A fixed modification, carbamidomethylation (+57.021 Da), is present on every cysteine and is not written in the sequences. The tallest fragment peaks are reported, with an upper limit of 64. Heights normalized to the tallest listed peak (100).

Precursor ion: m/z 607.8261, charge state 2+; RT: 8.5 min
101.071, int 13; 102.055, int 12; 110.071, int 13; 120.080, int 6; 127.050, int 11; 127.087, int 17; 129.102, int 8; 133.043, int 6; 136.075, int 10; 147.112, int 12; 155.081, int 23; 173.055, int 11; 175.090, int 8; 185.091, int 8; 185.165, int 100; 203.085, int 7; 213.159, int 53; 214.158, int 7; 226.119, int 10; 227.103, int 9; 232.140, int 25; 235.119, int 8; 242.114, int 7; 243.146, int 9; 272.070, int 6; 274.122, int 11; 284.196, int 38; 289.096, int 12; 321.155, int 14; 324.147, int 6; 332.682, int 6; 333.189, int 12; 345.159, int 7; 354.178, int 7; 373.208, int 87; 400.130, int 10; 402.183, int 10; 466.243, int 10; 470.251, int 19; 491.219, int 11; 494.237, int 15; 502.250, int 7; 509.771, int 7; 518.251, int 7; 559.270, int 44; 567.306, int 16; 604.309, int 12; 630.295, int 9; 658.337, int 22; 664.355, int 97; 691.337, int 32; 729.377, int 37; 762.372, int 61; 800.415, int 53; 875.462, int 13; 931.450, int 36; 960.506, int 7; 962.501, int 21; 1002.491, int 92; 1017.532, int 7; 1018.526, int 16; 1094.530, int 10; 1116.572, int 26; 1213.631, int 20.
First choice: LVAMAAVGEPEK
Match probability: 0.99
Mass error: -0.0 ppm | Intensity explained: 49% | Backbone bonds with an ion: 9 of 11 | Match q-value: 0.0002 | Stretches of unproven order: L1-V2, P10-E11
Assignments: immonium E 102.055 | y_1-H2O 129.102 | y_1 147.112 | internal AM-CO 175.090 | a_2 185.165 | internal AM 203.085 | b_2 213.159 | internal EP 227.103 | internal AMA 274.122 | b_3 284.196 | internal AMAA 345.159 | y_3 373.208 | y_4 502.250 | y_5 559.270 | y_6 658.337 | y_7 729.377 | y_8 800.415 | y_9 931.450 | y_10 1002.491

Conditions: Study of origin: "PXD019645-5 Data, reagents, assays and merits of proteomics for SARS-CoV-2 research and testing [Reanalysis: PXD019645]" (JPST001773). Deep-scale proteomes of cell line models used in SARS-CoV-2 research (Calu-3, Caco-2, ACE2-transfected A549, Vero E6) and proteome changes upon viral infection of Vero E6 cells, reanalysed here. Proteins were subjected to digestion with trypsin. Acquisition was done on Orbitrap Fusion Lumos.